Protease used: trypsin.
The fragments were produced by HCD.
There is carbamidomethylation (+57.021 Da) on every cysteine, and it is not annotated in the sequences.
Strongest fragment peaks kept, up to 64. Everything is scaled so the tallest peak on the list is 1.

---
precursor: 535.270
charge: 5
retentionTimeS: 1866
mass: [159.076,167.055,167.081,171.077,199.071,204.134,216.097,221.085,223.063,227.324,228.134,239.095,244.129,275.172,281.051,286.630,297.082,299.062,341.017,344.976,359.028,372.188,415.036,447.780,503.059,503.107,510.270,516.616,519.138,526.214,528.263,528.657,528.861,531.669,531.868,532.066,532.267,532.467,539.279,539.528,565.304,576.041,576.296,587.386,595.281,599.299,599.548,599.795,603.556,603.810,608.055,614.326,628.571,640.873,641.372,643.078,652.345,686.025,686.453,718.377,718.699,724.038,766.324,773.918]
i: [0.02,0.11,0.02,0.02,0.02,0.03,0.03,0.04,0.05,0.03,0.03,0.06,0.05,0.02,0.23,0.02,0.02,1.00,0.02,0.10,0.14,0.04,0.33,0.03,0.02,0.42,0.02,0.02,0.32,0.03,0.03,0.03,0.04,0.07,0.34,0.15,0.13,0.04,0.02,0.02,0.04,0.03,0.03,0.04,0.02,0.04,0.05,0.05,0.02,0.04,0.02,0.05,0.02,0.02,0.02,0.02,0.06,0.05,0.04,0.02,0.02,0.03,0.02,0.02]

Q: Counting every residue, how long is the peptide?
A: Residues: 25.

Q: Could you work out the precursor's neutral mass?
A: The value is 2671.314 Da, the product of (m/z − 1.00728) and 5.

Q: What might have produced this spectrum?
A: SGVQMNTNFFHESGLEAHVALKAGK
P(correct): 99%

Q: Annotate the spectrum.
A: y2 at 204.134 | b3 at 244.129 | y3 at 275.172 | b4 at 372.188 | y9 2+ at 447.780 | parent-H2O 5+ at 531.669 | parent-NH3 5+ at 531.868 | parent-NH3 5+ iso1 at 532.066 | parent-NH3 5+ iso2 at 532.267 | parent-NH3 5+ iso3 at 532.467 | y16 3+ at 565.304 | y6 at 587.386 | y17 3+ at 614.326 | y13 2+ at 640.873 | y13 2+ iso1 at 641.372 | y18 3+ at 652.345 | y19 3+ at 686.025 | y7 at 686.453 | y20 3+ at 724.038 | y15 2+ at 773.918

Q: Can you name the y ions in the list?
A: y2, y3, y6, y7, y9, y13, y15, y16, y17, y18, y19 and y20.

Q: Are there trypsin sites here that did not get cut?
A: The number of missed sites is 1: after K22.

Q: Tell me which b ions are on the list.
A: b3 and b4.